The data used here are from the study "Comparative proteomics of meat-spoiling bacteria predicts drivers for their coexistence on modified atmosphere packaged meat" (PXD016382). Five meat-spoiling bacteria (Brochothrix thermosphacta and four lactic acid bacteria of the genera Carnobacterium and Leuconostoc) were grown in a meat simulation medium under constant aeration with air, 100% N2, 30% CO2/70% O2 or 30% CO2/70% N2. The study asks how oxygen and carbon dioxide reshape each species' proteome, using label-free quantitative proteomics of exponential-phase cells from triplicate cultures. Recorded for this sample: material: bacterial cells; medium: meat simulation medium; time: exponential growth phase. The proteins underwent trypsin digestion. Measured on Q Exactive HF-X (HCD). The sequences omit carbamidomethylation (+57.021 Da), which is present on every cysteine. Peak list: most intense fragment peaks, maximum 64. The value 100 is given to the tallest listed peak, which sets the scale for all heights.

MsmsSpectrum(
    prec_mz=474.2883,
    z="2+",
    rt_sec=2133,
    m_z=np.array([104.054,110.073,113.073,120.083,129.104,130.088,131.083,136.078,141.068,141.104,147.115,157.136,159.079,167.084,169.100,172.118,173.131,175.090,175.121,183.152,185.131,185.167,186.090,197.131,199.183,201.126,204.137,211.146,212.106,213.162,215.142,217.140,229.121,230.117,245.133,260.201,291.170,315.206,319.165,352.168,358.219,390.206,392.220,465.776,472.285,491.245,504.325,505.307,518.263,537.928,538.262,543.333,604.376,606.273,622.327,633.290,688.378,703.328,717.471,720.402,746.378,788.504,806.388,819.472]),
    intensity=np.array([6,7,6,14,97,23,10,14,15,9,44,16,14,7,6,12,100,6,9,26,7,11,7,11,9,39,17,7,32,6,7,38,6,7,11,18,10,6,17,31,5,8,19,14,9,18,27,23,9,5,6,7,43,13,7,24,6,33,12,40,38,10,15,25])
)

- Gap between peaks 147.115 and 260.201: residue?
  The observed gap, 113.086, agrees with the residue mass of leucine or isoleucine (L/I), 113.084.

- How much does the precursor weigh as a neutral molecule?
  (m/z − 1.00728) × 2 = 946.562 Da.

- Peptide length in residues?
  8 residues long.

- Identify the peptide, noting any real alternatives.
  KVSEPFLK (fairly confident)

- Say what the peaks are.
  y1-H2O	129.104
y1	147.115
y6	720.402
y4	504.325
y7	819.472
y1-NH3	130.088
y2	260.201
p-NH3^2	465.776
imm. F	120.083
b2-NH3	211.146
b3	315.206
b6	688.378
internal PFL	358.219
Probable second peptide in the scan: GTAIVITSGK (2+, m/z 473.78): b2 159.079, y2 204.137, b3 230.117, y3 291.170, y4 392.220, y5 505.307, y6 604.376, y8 788.504